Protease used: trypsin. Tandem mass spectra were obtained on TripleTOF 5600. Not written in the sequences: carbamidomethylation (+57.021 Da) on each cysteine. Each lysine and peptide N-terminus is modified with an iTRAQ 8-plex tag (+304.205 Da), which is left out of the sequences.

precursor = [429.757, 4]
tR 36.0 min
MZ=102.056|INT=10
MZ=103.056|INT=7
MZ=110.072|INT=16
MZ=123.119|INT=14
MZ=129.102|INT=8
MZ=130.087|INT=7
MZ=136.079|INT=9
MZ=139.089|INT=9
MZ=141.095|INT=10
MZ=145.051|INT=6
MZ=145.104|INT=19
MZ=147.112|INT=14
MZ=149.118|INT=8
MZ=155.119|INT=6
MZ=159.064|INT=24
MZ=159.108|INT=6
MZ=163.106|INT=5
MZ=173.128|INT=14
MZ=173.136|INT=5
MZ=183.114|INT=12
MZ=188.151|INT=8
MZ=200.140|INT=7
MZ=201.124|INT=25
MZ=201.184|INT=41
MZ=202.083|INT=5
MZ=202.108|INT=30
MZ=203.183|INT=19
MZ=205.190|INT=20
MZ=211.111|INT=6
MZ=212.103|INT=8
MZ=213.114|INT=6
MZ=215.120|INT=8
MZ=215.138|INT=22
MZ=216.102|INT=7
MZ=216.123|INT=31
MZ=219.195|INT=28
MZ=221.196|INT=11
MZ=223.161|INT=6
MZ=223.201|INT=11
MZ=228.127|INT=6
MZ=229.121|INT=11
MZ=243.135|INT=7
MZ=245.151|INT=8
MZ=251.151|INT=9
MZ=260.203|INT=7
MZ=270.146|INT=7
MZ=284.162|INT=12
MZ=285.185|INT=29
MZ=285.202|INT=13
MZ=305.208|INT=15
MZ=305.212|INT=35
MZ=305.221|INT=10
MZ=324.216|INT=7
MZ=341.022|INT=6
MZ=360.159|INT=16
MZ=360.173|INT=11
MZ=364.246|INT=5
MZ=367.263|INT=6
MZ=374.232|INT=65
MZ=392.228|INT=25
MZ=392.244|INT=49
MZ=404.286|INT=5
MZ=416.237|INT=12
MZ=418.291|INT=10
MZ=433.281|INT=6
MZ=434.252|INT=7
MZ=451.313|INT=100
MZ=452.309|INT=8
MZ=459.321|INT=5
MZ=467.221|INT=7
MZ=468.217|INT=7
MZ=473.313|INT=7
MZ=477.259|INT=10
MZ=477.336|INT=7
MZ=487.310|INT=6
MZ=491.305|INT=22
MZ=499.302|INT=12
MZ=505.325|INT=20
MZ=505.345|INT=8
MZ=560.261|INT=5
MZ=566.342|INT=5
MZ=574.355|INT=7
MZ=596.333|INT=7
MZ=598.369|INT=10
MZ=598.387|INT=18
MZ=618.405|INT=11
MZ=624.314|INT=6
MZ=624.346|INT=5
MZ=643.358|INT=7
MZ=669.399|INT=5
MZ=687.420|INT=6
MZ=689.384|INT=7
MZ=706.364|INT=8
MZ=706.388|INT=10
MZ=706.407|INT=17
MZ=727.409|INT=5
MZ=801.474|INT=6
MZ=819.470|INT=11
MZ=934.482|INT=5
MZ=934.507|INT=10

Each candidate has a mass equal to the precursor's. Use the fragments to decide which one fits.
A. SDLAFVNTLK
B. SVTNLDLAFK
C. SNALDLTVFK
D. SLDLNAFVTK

B. Matches (b and y ions) = 2 for A, 6 for B, 3 for C and 3 for D.

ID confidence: high, 99%
Matched peaks:
- y1, 451.313
- y2, 598.387
- b1, 392.244
- b2, 491.305
- b4, 706.407
- b6, 934.507
- b3-H2O, 574.355
- b4-NH3, 689.384
- b5-H2O, 801.474
- a1, 364.246
- cleaved tag, 305.212